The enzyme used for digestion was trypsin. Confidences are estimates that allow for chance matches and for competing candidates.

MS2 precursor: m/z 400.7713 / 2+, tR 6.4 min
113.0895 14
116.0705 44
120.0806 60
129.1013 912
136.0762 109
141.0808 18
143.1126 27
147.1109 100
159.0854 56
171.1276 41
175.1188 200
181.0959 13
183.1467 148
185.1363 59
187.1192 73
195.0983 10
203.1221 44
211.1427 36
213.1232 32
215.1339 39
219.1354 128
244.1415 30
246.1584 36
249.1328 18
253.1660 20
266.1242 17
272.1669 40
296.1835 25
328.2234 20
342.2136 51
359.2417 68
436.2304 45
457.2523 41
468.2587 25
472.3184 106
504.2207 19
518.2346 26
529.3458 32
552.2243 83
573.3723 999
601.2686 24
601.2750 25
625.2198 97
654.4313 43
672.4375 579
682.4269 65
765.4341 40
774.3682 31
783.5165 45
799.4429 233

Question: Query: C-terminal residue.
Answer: The residue is arginine (R).

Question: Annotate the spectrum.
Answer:
175.1188 → y1 +R
246.1584 → y2 +A
359.2417 → y3 +L
472.3184 → y4 +I
573.3723 → y5 +T
672.4375 → y6 +V
342.2136 → y3-NH3
654.4313 → y6-H2O
211.1427 → b2-NH3
328.2234 → int TIL

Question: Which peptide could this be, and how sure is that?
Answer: KVTILAR [99%]